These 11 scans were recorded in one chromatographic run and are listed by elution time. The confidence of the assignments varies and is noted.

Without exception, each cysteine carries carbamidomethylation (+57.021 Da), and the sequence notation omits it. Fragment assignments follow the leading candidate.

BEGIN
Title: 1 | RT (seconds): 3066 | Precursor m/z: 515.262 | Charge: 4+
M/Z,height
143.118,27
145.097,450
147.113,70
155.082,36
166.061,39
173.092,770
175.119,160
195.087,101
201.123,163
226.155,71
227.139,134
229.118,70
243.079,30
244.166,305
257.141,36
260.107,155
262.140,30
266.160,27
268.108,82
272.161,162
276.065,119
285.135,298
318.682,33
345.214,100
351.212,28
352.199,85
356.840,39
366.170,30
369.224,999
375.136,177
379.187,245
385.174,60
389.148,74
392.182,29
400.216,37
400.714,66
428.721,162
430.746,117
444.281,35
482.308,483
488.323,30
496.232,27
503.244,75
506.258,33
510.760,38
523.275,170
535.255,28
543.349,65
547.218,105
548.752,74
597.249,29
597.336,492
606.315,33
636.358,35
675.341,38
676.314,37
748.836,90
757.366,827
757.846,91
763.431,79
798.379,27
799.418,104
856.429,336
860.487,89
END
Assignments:
y1: 147.113
y2: 244.166
y3: 345.214
y4: 444.281
y5: 543.349
y7: 763.431
y8: 860.487
y8++: 430.746
b2: 285.135
b9++: 548.752
b9+++: 366.170
b12++: 676.314
b13++: 757.846
y2-H2O: 226.155
y2-NH3: 227.139
b13-H2O++: 748.836
b14-H2O++: 798.379
a2: 257.141
parent-NH3++++: 510.760
Suggested sequence: FHKPGDNYHTPGYVVTPK picked at isotope +1, 99%

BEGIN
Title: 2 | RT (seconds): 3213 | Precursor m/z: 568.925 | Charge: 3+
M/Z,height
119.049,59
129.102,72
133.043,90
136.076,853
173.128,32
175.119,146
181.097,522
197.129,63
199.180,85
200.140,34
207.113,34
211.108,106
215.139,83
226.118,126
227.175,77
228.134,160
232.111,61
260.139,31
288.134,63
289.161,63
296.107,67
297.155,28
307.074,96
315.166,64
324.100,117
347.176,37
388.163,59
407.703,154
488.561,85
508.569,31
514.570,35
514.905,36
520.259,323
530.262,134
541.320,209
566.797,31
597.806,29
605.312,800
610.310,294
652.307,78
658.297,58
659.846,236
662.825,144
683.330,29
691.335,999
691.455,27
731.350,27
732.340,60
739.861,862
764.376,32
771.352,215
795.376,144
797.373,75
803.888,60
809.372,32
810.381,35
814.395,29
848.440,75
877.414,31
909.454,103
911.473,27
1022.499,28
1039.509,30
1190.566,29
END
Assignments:
y1: 175.119
y6: 814.395
y6++: 407.703
y8: 1039.509
y8++: 520.259
y10++: 605.312
y11++: 662.825
y12++: 691.335
y13++: 771.352
y13+++: 514.570
b2: 324.100
y6-NH3: 797.373
a2: 296.107
internal PQ: 226.118
imm(C(cam)): 133.043
imm(Y): 136.076
y13+++ isotope: 514.905
Suggested sequence: YCGN[Deamidated]GIPQPPECRR, 99%

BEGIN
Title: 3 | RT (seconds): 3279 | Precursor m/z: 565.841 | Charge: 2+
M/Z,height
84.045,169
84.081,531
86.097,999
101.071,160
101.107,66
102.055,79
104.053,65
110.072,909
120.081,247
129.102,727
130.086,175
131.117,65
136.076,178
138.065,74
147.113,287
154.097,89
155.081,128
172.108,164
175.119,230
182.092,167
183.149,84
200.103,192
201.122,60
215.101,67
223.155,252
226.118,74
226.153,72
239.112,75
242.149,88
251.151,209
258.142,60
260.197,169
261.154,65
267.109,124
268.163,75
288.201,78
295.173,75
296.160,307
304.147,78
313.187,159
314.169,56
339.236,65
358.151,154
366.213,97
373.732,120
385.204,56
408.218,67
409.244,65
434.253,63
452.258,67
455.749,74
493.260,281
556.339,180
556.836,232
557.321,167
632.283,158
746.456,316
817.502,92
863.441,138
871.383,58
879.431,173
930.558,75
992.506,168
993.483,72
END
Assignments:
y1: 147.113
y2: 261.154
y6: 746.456
y6++: 373.732
y7: 817.502
b2: 200.103
b3: 313.187
y1-H2O: 129.102
y1-NH3: 130.086
b2-H2O: 182.092
b3-H2O: 295.173
b3-NH3: 296.160
b4-H2O: 366.213
a1: 101.071
a2: 172.108
parent-H2O++: 556.339
imm(Q-NH3): 84.045
imm(K-NH3): 84.081
imm(L/I): 86.097
imm(K): 101.107
imm(F): 120.081
parent-H2O++ isotope: 556.836
Suggested sequence: QALAPIKFNK picked at isotope +1, 99%

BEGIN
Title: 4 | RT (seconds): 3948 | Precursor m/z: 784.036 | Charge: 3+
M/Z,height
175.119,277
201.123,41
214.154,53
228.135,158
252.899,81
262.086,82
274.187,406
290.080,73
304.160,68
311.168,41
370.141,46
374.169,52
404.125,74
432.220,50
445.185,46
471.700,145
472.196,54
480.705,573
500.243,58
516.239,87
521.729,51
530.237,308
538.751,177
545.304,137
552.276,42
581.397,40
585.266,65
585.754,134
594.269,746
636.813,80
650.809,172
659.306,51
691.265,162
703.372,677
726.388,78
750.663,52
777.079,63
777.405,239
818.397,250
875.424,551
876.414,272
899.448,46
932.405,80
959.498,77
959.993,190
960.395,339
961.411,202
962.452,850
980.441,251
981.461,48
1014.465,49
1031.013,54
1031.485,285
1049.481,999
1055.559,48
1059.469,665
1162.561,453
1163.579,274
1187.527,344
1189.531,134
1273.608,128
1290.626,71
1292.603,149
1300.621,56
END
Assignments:
y1: 175.119
y2: 304.160
y3: 432.220
y4: 545.304
y6: 703.372
y7: 818.397
y8: 875.424
y9: 962.452
y10: 1049.481
y11: 1162.561
y12: 1290.626
b2: 290.080
b3: 404.125
b5: 691.265
b7++: 445.185
b8: 960.395
b8++: 480.705
b9: 1059.469
b9++: 530.237
b10: 1187.527
b10++: 594.269
b11: 1300.621
b11++: 650.809
y10-H2O: 1031.485
y10-H2O++: 516.239
y12-NH3: 1273.608
y12-H2O++: 636.813
y17-NH3++: 899.448
b8-H2O++: 471.700
b8-NH3++: 472.196
b9-NH3++: 521.729
b10-H2O++: 585.266
b10-NH3++: 585.754
b19-H2O++: 1014.465
a2: 262.086
a8: 932.405
internal LS: 201.123
internal VQ: 228.135
Suggested sequence: CENMRPTAVQLSSGDGTLQER picked at isotope +1, 99%

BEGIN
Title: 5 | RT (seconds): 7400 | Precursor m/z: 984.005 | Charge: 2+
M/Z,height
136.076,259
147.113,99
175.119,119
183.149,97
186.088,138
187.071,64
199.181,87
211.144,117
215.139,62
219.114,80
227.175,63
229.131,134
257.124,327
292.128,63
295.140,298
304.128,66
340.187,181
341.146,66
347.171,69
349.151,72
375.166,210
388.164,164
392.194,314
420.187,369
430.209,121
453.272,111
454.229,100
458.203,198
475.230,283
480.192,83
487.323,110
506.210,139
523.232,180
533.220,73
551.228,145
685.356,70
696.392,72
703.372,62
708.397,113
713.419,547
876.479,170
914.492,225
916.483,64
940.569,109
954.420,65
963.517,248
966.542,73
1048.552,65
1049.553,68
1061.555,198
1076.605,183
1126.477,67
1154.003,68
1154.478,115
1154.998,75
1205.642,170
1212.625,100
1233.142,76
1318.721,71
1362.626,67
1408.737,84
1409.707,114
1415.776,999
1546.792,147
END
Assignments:
y1: 147.113
y4: 487.323
y6: 713.419
y7: 876.479
y8: 963.517
y9: 1076.605
y10: 1205.642
y11: 1318.721
y12: 1415.776
y12++: 708.397
b3: 186.088
b4: 257.124
b5: 420.187
b6: 551.228
y6-NH3: 696.392
b6-H2O: 533.220
a4: 229.131
a5: 392.194
a6: 523.232
internal PL-CO: 183.149
internal LL-CO: 199.181
internal PL: 211.144
internal LL: 227.175
internal GAY: 292.128
internal PLE: 340.187
internal PEN: 341.146
internal GGAY: 349.151
internal PLEL: 453.272
internal PENL: 454.229
imm(Y): 136.076
Suggested sequence: AGGAYMPLELSYPENLLK picked at isotope +1, 99%

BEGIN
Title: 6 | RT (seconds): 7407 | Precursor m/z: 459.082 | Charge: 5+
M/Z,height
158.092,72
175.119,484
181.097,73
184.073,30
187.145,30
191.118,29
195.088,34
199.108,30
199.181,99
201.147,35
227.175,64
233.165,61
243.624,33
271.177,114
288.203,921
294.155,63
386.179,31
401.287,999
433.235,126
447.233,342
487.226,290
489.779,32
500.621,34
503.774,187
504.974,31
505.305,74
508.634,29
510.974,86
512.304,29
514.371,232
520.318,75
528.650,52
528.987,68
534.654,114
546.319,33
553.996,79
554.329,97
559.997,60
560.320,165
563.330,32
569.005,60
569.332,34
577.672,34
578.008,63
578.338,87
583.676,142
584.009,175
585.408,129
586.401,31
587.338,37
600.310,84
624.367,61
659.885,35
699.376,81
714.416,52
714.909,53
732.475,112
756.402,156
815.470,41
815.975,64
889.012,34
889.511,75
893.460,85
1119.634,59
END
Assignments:
y1: 175.119
y2: 288.203
y3: 401.287
y3++: 201.147
y4: 514.371
y5: 585.408
y6: 732.475
b3: 386.179
b4: 487.226
b5: 600.310
b6: 699.376
b7: 756.402
b8: 893.460
b8++: 447.233
b9++: 503.774
b10: 1119.634
b10++: 560.320
b11++: 624.367
b15+++: 569.332
b16++: 889.012
y1-NH3: 158.092
y2-NH3: 271.177
b13-H2O++: 714.416
b13-NH3++: 714.909
internal PT-H2O: 181.097
internal GH: 195.088
internal PT: 199.108
internal IL-CO: 199.181
internal IL: 227.175
internal VGH: 294.155
b16++ isotope: 889.511
Suggested sequence: DRNTIVGHILKPTIFALLLR picked at isotope +1, 99%

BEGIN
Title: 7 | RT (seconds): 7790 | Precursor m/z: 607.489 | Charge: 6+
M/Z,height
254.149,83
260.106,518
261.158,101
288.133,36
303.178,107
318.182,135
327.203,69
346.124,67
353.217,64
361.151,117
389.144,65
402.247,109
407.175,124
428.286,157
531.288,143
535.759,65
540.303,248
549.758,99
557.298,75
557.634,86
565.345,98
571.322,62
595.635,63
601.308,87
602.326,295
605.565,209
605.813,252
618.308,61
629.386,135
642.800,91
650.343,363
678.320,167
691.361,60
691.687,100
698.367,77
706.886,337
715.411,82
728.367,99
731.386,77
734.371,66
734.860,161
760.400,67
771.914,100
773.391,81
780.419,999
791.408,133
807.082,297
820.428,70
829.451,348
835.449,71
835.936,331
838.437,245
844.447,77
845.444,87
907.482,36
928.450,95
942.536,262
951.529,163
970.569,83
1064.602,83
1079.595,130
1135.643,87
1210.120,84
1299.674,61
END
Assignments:
y4: 428.286
y5: 565.345
y8: 838.437
y9: 951.529
y10: 1064.602
y11: 1135.643
y16++: 907.482
y21++: 1210.120
y21+++: 807.082
b3: 318.182
b21+++: 773.391
y8-H2O: 820.428
b6-H2O: 571.322
Suggested sequence: GLFASLLGNSFIPEEHLAHFHWALLGTDHPLAK picked at isotope +1, 85%

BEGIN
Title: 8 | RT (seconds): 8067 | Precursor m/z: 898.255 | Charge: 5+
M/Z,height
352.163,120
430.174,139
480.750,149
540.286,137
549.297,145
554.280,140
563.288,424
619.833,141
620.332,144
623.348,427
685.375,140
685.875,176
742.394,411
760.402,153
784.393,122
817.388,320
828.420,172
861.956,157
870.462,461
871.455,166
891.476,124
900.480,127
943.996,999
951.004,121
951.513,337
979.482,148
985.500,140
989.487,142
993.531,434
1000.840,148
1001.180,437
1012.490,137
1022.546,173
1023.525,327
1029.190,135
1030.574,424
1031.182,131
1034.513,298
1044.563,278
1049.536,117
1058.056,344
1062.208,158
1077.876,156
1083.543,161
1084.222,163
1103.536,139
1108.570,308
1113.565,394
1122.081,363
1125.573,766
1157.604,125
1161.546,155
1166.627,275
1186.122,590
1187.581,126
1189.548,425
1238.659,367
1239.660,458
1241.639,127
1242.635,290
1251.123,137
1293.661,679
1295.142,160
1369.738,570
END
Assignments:
y5: 623.348
y6: 760.402
y8: 1022.546
y11: 1369.738
y11++: 685.375
y14++: 870.462
y15++: 943.996
y16++: 993.531
y17++: 1058.056
y18++: 1122.081
y19++: 1157.604
y20++: 1186.122
y22++: 1293.661
y27+++: 1000.840
y28+++: 1034.513
y29+++: 1083.543
b8: 891.476
b10: 1125.573
b10++: 563.288
b11: 1238.659
b11++: 619.833
b24++: 1251.123
y6-H2O: 742.394
y14-NH3++: 861.956
y21-NH3++: 1241.639
b9-H2O++: 480.750
b10-H2O++: 554.280
b19-H2O++: 985.500
b20-H2O++: 1049.536
b22-H2O++: 1113.565
b11++ isotope: 620.332
y11++ isotope: 685.875
y27+++ isotope: 1001.180
b11 isotope: 1239.660
Suggested sequence: LPEHFGPLSFIFTGSGNVSQGAQEVFQELPHLYVHPHELK picked at isotope +1, 45% or LPEHFGPLSFIFTGSGN[Deamidated]VSQGAQEVFQELPHLYVHPHELK, 45%
A deamidated peptide is hard to tell from a heavier isotope of the unmodified one.

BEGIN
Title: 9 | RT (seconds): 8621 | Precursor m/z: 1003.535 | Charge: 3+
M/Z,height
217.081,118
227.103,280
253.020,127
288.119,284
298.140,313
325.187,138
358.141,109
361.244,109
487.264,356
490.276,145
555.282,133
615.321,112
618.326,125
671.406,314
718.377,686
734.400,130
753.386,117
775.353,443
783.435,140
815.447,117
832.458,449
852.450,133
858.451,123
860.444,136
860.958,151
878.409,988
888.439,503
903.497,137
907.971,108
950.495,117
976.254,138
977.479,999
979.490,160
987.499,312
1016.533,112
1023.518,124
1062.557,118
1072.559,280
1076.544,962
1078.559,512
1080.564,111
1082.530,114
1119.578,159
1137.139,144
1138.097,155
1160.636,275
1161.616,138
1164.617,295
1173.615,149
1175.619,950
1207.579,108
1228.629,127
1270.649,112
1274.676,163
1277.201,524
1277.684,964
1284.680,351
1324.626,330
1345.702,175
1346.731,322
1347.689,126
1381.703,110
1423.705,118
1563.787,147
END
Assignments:
y3: 361.244
y6: 718.377
y7: 878.409
y8: 977.479
y9: 1076.544
y10: 1175.619
y11: 1274.676
b5: 618.326
b7: 832.458
b8: 903.497
b11: 1160.636
b14: 1345.702
y22-H2O++: 1078.559
b3-H2O: 325.187
internal SEA: 288.119
internal PME: 358.141
Suggested sequence: LTQFQTLASGLGAGVSEAVVVVCPMETIK picked at isotope +3, 90%

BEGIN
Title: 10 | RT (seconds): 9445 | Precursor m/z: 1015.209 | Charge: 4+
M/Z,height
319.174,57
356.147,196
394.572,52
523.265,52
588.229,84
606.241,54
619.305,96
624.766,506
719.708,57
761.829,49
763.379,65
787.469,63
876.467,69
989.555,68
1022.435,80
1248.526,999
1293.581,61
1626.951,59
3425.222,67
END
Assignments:
y3: 319.174
y6: 619.305
y9: 1022.435
y11: 1248.526
y11++: 624.766
b6: 763.379
b7: 876.467
b8: 989.555
internal PEE: 356.147
internal PEESY: 606.241
Suggested sequence: FNPIYQLLYFDCLECLPEESYIPEDQCQATGSR picked at isotope +2, 60%

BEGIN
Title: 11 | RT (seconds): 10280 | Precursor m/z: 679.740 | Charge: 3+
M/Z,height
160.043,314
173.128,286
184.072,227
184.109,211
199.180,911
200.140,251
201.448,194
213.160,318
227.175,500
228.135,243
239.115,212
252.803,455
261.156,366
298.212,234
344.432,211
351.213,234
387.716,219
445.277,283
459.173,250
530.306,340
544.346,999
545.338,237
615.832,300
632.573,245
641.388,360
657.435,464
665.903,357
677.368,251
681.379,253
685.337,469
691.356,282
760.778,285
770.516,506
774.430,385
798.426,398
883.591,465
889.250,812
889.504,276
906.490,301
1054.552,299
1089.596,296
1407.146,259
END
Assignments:
y2: 261.156
y4: 445.277
y5: 544.346
y6: 657.435
y7: 770.516
y8: 883.591
b2: 227.175
b3: 298.212
b6: 685.337
b7: 798.426
b9: 1054.552
a2: 199.180
internal AEEE: 459.173
Suggested sequence: LLAEEELQQVILLVIANK picked at isotope +1, 99%

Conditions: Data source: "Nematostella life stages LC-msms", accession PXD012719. Species of origin: Nematostella vectensis. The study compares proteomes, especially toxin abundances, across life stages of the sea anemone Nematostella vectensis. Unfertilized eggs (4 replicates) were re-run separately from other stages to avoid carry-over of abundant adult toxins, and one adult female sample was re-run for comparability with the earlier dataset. Protein cleavage by trypsin. Acquisition details: instrument Q Exactive, fragmentation HCD.